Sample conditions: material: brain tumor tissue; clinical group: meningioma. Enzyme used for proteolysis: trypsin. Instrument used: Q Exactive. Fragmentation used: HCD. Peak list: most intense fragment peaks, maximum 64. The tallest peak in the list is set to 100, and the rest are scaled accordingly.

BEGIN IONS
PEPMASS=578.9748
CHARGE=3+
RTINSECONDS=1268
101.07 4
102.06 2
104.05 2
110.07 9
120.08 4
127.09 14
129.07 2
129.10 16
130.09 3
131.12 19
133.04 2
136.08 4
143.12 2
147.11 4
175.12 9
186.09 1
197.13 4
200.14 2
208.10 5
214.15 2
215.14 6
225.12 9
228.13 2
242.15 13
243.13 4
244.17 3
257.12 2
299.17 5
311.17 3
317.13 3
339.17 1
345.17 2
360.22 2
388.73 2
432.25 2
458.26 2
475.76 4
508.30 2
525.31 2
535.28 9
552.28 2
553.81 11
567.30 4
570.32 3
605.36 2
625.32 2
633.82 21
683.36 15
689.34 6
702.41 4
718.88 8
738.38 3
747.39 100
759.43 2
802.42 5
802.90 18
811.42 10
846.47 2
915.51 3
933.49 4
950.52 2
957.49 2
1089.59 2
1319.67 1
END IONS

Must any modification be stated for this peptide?
Yes, the peptide carries carbamidomethylation on C6.

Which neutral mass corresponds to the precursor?
(m/z − 1.00728) × 3 = 1733.903 Da.

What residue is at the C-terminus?
Residue: arginine (R).

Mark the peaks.
y1 +R at 175.12, y6++ at 360.22, y7++ +G at 388.73, y8++ +S at 432.25, y9 +S at 950.52, y9++ at 475.76, y11++ +GV at 553.81, y12++ +C(+57.02) at 633.82, y13++ +V at 683.36, y14++ +A at 718.88, y15++ +G at 747.39, y16++ +Q at 811.42, b2 +LQ at 242.15, b3 +G at 299.17, y4-NH3 at 508.30, y5-NH3 at 605.36, y6-NH3 at 702.41, y7-NH3 at 759.43, y8-NH3 at 846.47, y9-NH3 at 933.49, y11-NH3 at 1089.59, y15-H2O++ at 738.38, y16-NH3++ at 802.90, b2-NH3 at 225.12, a2 at 214.15, int. GA at 129.07, int. QG at 186.09, int. GAV at 228.13, int. QGA at 257.12, int. VC(+57.02)G at 317.13, int. SGPP at 339.17, Imm-Q at 101.07, Imm-C(cam) at 133.04

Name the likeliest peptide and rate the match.
LQGAVC(+57.02)GVSSGPPPPRR
Match probability: 0.99